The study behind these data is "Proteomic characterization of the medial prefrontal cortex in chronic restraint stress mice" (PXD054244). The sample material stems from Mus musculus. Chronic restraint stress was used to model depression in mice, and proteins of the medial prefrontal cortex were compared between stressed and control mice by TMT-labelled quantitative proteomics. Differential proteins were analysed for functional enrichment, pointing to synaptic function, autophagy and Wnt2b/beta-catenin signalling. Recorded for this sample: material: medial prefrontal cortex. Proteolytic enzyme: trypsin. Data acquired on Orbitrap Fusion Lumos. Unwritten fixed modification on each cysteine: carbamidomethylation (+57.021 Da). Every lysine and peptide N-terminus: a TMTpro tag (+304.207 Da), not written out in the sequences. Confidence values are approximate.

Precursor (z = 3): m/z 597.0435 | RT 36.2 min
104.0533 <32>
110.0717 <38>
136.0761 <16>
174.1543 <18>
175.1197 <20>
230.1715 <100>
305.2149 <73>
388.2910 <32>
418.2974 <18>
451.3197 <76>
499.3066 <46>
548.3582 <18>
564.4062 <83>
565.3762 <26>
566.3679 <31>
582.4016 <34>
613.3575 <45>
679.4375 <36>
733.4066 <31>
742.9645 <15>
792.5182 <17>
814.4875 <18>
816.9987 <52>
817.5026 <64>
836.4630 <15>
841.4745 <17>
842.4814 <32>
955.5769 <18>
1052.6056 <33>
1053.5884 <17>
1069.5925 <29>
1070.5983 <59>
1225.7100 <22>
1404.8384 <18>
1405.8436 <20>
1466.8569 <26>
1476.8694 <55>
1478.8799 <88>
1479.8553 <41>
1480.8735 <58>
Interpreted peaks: 451.32 is y1 +K | 564.41 is y2 +L | 679.44 is y3 +D | 792.52 is y4 +I | 1052.61 is y6 +ME | 499.31 is b3^2+ +KME | 1225.71 is b5 +ID | 613.36 is b5^2+ | 104.05 is immonium M | 305.21 is tag ion
First choice: KMEIDLK
Probability: 99%
Not ruled out: none found
Calculated mass: 1788.1001 Da
Mass error: +4.8 ppm
Intensity explained: 31%
Cleavages seen: 5 of 6
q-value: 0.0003
Protein match: Myosin-10 (Myh10, Q61879)
Taxon: Mus musculus